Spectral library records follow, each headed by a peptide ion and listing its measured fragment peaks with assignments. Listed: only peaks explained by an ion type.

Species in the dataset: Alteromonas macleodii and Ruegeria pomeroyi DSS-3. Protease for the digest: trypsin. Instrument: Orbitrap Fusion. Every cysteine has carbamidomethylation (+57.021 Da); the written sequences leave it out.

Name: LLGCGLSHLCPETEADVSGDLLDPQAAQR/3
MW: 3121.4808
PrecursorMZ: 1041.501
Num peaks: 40
175.119 10 y_1
187.107 3 internal VS
199.107 2 internal PE-CO
199.180 10 a_2
226.118 3 internal PQ
227.102 6 internal PE
227.175 6 b_2
231.097 3 internal ET
260.087 5 internal SGD
286.141 3 internal ADV
297.155 3 internal PQA
302.134 3 internal TEA
303.178 5 y_2
310.140 4 internal PET-H2O
328.150 4 internal PET
335.684 5 y_6²⁺
374.216 6 y_3
417.160 5 internal TEAD
445.250 8 y_4
457.192 4 internal PETE
528.226 3 internal PETEA
573.309 2 y_5
643.256 13 internal PETEAD
669.319 3 b_12²⁺
670.362 100 y_6
784.359 2 b_14²⁺
785.389 24 y_7
838.424 3 b_8
877.399 6 b_16²⁺
898.472 17 y_8
951.505 6 b_9
1011.558 9 y_9
1111.536 22 b_10
1126.594 4 y_10
1183.604 16 y_11
1270.636 21 y_12
1420.678 2 b_13-H2O
1484.724 3 y_14
1753.787 3 b_16
1754.781 4 b_16 13C
Estimated confidence: 0.99

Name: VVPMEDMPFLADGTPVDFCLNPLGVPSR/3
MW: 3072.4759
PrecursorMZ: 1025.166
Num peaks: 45
169.133 10 internal VP-CO
171.149 9 a_2
175.119 10 y_1
183.149 5 internal PL-CO
197.128 6 internal VP
199.144 4 b_2
201.106 5 internal PM-CO
211.144 3 internal PL
229.100 7 internal PM
245.127 6 y_2-NH3
262.152 3 y_2
268.166 7 internal PLG
300.155 3 internal LAD
308.106 3 internal FC
312.155 20 internal PVD
341.193 4 y_3-H2O
342.176 7 y_3-NH3
358.143 11 internal PME
358.211 5 internal PFL
359.203 100 y_3
363.218 4 y_7²⁺
388.166 3 internal CLN
423.133 4 internal DFC
429.249 3 internal PFLA
458.274 8 y_4
459.221 4 internal PVDF
473.170 22 internal PMED
515.294 22 y_5
544.278 8 internal PFLAD
604.208 15 internal PMEDM
628.378 5 y_6
725.430 48 y_7
732.335 3 internal PVDFCL
785.905 5 y_14²⁺
786.409 6 y_14²⁺ 13C
802.346 7 b_7
839.473 23 y_8
952.558 13 y_9
1112.587 13 y_10
1159.553 4 b_10
1259.659 13 y_11
1374.685 17 y_12
1473.751 4 y_13
1503.679 3 b_14
1570.805 28 y_14
Estimated confidence: 0.99

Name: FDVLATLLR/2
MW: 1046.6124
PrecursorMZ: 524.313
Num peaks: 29
155.081 2 internal AT-H2O
157.133 12 internal LA-CO
158.092 9 y_1-NH3
173.092 8 internal AT
175.119 47 y_1
185.128 11 internal LA
185.165 21 internal VL-CO
187.143 4 internal TL-CO
197.128 3 internal TL-H2O
199.180 4 internal LL-CO
213.160 10 internal VL
215.139 5 internal TL
227.175 4 internal LL
235.107 35 a_2
263.102 87 b_2
268.165 8 internal LAT-H2O
271.176 10 y_2-NH3
286.176 4 internal LAT
288.203 4 y_2
328.186 3 internal DVL
334.175 3 a_3
362.171 21 b_3
401.288 5 y_3
502.334 38 y_4
555.365 5 y_5-H2O
573.372 90 y_5
686.455 100 y_6
785.521 44 y_7
900.553 19 y_8
Estimated confidence: 0.99

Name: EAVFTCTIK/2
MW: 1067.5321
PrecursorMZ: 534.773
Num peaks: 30
173.092 51 a_2
183.076 31 b_2-H2O
201.087 58 b_2
219.149 17 internal VF-CO
221.128 9 internal FT-CO
244.075 8 internal TC-H2O
247.144 7 internal VF
249.123 14 internal FT
260.197 17 y_2
262.085 15 internal TC
282.144 11 b_3-H2O
300.155 5 b_3
345.122 12 internal TCT-H2O
357.158 7 internal CTI-H2O
361.244 21 y_3
363.132 14 internal TCT
375.168 4 internal CTI
376.194 5 y_6-H2O²⁺
385.201 5 y_6²⁺
391.144 7 internal FTC-H2O
409.154 5 internal FTC
510.201 9 internal FTCT
521.275 39 y_4
530.260 4 b_5-H2O
604.311 5 y_5-H2O
622.322 93 y_5
751.379 18 y_6-H2O
769.390 100 y_6
868.458 24 y_7
939.494 4 y_8
Estimated confidence: 0.99

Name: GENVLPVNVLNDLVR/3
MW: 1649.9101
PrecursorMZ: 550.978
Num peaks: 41
158.092 6 y_1-NH3
159.076 25 a_2
169.133 37 internal PV-CO
175.119 36 y_1
183.149 5 internal LP-CO
185.164 7 internal VL-CO
186.123 38 internal NV-CO
187.071 34 b_2
197.128 18 internal PV
211.144 5 internal LP
213.159 6 internal VL
214.118 29 internal NV
257.161 4 y_2-NH3
274.188 10 y_2
301.114 42 b_3
311.171 39 internal PVN
327.202 12 internal NVL
343.161 17 internal ENV
372.187 21 a_4
387.271 35 y_3
400.183 28 b_4
410.238 19 internal PVNV
424.257 9 internal NVLP
485.272 9 y_4-NH3
496.240 7 b_5-NH3
502.298 22 y_4
513.266 20 b_5
523.326 8 internal PVNVL
561.317 6 y_10-NH3²⁺
569.831 12 y_10²⁺
599.316 10 y_5-NH3
610.315 6 b_6
616.341 100 y_5
712.396 7 y_6-NH3
729.424 90 y_6
806.402 5 b_8-NH3
823.433 7 b_8
828.490 24 y_7
942.536 52 y_8
1041.602 12 y_9
1138.653 18 y_10
Estimated confidence: 0.99